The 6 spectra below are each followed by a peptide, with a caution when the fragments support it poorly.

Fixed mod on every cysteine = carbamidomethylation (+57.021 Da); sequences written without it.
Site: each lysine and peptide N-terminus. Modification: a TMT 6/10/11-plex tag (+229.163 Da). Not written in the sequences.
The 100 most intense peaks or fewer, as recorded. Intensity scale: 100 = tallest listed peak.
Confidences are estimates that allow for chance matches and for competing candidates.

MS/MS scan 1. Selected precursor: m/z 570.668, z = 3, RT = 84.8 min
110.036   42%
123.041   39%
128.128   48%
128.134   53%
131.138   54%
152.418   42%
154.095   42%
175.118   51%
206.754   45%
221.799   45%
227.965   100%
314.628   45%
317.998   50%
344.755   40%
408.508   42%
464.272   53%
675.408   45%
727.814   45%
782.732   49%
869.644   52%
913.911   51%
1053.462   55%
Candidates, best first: no peptide assigned

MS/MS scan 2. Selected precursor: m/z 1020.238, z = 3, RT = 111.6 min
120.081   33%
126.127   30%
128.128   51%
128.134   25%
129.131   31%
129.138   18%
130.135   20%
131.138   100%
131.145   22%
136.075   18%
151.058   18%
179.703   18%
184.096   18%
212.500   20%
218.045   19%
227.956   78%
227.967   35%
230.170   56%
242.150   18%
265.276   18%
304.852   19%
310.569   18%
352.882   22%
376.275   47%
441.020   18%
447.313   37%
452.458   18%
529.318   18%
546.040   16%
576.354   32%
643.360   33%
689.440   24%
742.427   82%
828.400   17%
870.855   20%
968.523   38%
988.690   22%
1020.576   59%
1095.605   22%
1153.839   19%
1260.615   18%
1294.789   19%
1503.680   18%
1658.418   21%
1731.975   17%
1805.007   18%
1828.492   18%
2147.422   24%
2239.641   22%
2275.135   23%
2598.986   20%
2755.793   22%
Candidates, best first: unidentified

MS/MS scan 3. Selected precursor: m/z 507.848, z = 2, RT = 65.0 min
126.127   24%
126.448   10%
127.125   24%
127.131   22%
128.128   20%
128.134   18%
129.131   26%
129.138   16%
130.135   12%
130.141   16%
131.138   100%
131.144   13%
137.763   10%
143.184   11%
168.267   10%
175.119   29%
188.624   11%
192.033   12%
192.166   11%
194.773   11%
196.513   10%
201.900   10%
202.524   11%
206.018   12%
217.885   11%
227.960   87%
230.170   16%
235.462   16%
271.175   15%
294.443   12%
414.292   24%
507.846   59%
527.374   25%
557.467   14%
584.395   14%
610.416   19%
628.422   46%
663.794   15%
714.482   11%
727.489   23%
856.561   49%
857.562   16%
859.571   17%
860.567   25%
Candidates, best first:
#1 AIITVLR (0.90)
Modified residues: only the fixed ones | Chemical formula: C44[13C]4H88N11[15N]O11 | Calculated mass: 1013.6800 Da | Explained intensity: 58%
Peak identities:
- 126.127: reporter
- 127.125: reporter
- 127.131: reporter
- 128.128: reporter
- 128.134: reporter
- 129.131: reporter
- 129.138: reporter
- 130.135: reporter
- 130.141: reporter
- 131.138: reporter
- 131.144: reporter
- 175.119: y1
- 230.170: intact tag
- 271.175: y2-NH3
- 414.292: b2
- 507.846: precursor²⁺
- 527.374: b3
- 610.416: b4-H2O
- 628.422: b4
- 714.482: y6
- 727.489: b5

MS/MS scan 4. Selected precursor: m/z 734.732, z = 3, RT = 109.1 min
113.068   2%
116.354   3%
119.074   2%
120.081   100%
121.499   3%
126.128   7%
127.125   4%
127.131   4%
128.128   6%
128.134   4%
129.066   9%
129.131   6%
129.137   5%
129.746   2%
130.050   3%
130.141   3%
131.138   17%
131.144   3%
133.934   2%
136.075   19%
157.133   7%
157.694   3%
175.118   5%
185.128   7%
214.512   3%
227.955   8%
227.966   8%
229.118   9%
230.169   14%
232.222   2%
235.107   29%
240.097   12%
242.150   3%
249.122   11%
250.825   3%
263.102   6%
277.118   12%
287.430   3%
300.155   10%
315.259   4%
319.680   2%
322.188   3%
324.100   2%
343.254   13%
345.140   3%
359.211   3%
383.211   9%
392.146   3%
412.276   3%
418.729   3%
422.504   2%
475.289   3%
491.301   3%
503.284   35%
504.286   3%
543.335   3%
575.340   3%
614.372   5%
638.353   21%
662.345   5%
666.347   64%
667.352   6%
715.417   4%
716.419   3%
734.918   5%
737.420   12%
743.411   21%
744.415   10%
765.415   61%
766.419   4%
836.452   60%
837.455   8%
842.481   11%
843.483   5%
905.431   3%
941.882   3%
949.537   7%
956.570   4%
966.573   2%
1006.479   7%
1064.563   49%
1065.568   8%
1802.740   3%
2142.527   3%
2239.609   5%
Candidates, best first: unidentified

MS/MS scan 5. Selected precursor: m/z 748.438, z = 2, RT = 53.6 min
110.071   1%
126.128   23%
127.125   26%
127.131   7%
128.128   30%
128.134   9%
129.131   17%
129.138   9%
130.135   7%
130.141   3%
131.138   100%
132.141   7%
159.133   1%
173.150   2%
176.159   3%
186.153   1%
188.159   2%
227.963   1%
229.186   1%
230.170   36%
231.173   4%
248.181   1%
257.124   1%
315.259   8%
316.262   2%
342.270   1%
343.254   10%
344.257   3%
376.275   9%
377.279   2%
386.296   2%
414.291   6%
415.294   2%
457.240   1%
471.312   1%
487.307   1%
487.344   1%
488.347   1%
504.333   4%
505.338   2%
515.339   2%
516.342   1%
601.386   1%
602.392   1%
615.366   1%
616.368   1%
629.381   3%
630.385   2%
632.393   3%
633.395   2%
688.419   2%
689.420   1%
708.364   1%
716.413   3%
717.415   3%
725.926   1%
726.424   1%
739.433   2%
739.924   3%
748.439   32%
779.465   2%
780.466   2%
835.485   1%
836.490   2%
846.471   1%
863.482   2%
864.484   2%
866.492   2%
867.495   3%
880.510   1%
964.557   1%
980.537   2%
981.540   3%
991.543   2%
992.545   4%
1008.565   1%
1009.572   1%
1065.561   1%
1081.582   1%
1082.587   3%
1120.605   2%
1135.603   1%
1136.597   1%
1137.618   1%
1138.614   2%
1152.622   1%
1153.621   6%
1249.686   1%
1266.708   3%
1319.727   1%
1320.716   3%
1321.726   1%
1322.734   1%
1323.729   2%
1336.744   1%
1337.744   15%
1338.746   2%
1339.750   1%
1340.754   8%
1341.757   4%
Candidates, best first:
#1 LATNSFQQK isolated at M+1 (0.90)
Modified residues: only the fixed ones | Chemical formula: C61[13C]8H113N15[15N]2O19 | Calculated mass: 1493.8608 Da | Explained intensity: 78%
Peak identities:
- 126.128: reporter
- 127.125: reporter
- 127.131: reporter
- 128.128: reporter
- 128.134: reporter
- 129.131: reporter
- 129.138: reporter
- 130.135: reporter
- 130.141: reporter
- 131.138: reporter
- 132.141: reporter+i
- 230.170: intact tag
- 231.173: intact tag+i
- 315.259: a1
- 316.262: a1+i
- 343.254: b1
- 344.257: b1+i
- 376.275: y1
- 377.279: y1+i
- 386.296: a2
- 414.291: b2
- 415.294: b2+i
- 487.307: y2-NH3
- 487.344: a3
- 504.333: y2
- 505.338: y2+i
- 515.339: b3
- 516.342: b3+i
- 601.386: a4
- 602.392: a4+i
- 615.366: y3-NH3
- 616.368: y3-NH3+i
- 629.381: b4
- 630.385: b4+i
- 632.393: y3
- 633.395: y3+i
- 688.419: a5
- 689.420: a5+i
- 716.413: b5
- 717.415: b5+i
- 779.465: y4
- 780.466: y4+i
- 835.485: a6
- 836.490: a6+i
- 863.482: b6
- 864.484: b6+i
- 866.492: y5
- 867.495: y5+i
- 980.537: y6
- 981.540: y6+i
- 991.543: b7
- 992.545: b7+i
- 1081.582: y7
- 1082.587: y7+i
- 1135.603: y8-NH3
- 1136.597: y8-NH3+i
- 1152.622: y8
- 1153.621: y8+i

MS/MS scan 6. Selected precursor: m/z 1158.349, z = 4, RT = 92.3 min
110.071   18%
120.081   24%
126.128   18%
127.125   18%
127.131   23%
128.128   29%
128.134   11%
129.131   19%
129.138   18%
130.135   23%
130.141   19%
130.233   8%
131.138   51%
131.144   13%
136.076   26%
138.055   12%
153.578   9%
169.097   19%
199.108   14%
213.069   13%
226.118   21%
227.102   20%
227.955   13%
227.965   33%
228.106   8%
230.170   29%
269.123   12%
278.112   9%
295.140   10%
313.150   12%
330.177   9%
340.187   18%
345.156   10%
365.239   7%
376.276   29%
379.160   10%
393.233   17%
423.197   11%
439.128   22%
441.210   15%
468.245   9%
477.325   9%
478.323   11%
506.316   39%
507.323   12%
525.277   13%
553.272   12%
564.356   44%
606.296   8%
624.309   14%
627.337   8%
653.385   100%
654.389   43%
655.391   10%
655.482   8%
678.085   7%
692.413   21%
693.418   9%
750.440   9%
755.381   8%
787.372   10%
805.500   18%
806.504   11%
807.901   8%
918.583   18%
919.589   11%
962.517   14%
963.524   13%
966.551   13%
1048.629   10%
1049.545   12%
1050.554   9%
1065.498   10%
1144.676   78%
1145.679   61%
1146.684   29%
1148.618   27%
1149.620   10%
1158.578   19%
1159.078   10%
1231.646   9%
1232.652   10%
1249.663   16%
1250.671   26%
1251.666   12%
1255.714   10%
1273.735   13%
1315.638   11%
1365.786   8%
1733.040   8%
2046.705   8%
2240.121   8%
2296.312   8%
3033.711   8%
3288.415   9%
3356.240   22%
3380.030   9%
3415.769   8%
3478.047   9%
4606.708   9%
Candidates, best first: no peptide assigned

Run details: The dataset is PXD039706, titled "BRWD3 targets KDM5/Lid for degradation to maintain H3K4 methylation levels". The biological material was derived from Drosophila melanogaster. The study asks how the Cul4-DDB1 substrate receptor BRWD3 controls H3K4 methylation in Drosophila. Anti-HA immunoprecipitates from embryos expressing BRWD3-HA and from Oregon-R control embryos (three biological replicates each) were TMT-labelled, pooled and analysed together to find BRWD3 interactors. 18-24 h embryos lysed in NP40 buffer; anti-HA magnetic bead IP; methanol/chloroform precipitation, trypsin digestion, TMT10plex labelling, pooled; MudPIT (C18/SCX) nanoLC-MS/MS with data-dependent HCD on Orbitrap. Recorded for this sample: material: embryos; time: 18-24 h after egg laying; extract: anti-HA immunoprecipitation; mixed conditions: BRWD3-HA IP and Oregon-R control IP, 3 replicates each. The digestion used trypsin. MS instrument: Orbitrap Fusion | fragmentation: HCD.